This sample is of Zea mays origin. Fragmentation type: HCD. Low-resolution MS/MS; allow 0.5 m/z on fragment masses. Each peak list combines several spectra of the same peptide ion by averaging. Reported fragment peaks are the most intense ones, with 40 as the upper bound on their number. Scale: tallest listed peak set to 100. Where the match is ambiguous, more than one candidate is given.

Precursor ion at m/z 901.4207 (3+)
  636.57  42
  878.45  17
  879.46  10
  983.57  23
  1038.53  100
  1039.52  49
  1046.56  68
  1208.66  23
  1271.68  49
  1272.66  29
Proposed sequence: DGTHDPATTAAPPAGAPQPAM(ox)PSAETAR (weak)
Assigned peaks:
mz,ion
636.57,y12^2
878.45,y8
879.46,y8 iso1
1038.53,b11
1039.52,b11 iso1
1046.56,y10
1271.68,y12
1272.66,y12 iso1